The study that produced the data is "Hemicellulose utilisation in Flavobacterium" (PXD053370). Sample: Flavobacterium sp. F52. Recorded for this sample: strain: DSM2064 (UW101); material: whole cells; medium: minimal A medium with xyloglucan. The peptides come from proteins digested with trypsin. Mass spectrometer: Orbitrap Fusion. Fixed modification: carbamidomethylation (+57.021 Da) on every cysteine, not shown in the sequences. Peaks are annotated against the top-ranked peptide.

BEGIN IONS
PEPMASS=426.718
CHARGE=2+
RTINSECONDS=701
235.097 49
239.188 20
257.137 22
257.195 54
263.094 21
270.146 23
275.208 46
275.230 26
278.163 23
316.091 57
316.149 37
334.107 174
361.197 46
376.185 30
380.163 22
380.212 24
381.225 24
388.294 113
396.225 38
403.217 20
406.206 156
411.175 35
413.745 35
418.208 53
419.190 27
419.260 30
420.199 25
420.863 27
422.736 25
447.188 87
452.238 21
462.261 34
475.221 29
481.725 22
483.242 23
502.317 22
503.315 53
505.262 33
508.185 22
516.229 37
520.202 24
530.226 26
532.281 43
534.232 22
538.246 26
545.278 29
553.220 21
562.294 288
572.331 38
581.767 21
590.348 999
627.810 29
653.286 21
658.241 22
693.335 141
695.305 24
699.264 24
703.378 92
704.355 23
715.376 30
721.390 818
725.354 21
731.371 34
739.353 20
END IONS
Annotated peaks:
235.10,a2
257.20,y2-18
275.21,y2
316.15,int SDL
334.11,int MSD
361.20,y6^2+
388.29,y3
418.21,parent-17^2+
447.19,int MSDL
503.32,y4
572.33,y5-18
590.35,y5
703.38,y6-18
704.36,y6-17
721.39,y6
Sequence: MMSDLKK 99%
Calculated monoisotopic mass: 851.4245 Da
Cleavages seen: 5 of 6
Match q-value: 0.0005
Measured neutral mass: 851.421 Da
Order taken from the database: none